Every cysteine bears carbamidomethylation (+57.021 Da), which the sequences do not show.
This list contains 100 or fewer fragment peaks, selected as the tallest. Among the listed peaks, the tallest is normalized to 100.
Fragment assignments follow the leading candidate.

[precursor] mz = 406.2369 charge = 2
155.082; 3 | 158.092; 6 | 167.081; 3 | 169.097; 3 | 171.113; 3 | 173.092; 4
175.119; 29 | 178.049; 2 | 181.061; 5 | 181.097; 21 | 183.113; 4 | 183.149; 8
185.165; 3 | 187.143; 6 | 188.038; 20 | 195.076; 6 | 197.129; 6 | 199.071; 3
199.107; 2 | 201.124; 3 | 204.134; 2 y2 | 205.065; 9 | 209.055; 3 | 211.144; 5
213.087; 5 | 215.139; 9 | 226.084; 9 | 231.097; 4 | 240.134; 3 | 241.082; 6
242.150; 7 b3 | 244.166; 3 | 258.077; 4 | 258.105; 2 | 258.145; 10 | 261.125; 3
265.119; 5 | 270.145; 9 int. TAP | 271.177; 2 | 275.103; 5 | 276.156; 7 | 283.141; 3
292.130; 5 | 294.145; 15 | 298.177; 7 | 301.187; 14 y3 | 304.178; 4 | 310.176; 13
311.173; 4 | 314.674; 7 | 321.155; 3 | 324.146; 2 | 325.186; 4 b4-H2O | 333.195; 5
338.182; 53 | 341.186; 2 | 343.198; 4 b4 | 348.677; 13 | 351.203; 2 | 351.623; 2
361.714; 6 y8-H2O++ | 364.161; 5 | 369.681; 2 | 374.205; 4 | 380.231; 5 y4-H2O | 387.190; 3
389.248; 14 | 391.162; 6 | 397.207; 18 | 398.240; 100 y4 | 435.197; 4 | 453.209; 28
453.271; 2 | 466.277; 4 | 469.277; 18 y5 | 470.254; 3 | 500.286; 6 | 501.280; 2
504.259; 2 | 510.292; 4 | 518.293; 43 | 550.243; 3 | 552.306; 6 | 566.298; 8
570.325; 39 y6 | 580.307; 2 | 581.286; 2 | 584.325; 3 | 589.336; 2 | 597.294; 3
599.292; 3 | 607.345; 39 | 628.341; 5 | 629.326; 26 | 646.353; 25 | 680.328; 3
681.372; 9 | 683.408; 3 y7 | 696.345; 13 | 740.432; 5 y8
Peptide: AGITAPPGK [secure]
Modified residues: none | Molecular formula: C36H62N10O11 | Theoretical neutral mass: 810.4600 Da | Intensity explained: 24% | Protein match: Succinate--CoA ligase [ADP-forming] subunit alpha (sucD, O67547) | Residues whose order the peaks leave open: G8-K9

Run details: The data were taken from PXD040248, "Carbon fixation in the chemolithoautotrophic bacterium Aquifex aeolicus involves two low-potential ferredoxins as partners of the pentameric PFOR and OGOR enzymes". Taxonomy: Aquifex aeolicus. Experimental condition: strain: VF5; material: cells; medium: SME mineral medium with thiosulfate under H2/CO2; time: late exponential phase; extract: total protein extract (5% SDS), S-Trap digestion. Proteins were subjected to digestion with trypsin. The mass spectrometer used was Q Exactive, with HCD as the fragmentation method.